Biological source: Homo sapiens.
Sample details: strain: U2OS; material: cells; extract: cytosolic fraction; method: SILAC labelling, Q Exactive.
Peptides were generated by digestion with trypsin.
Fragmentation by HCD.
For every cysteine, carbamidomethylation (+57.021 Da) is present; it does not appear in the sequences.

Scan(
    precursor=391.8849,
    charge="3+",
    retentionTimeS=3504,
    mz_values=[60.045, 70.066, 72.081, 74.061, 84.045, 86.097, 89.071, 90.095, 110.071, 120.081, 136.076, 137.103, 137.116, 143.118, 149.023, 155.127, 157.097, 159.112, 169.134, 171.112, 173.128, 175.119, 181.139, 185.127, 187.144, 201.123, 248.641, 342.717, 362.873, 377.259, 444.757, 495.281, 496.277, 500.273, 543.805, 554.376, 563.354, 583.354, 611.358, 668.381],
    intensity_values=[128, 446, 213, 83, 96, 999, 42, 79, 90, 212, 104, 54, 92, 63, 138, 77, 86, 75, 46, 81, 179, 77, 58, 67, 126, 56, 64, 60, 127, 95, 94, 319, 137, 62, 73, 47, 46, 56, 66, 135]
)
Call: SPTIRDMVVR, probability 90%
PTMs: none
Calculated mass: 1172.6336 Da
Precursor error: -0.6 ppm
Explained intensity: 51%
Protein's organism: Homo sapiens
Precursor neutral mass: 1172.633 Da
Order not fixed by the main ion series: I4-V9
Labelled peaks: a1 = 60.045 | Imm-P = 70.066 | Imm-V = 72.081 | Imm-T = 74.061 | Imm-L/I = 86.097 | a2 = 157.097 | y1 = 175.119 | y9^3+ = 362.873 | y7^2+ = 444.757 | y8^2+ = 495.281 | y9^2+ = 543.805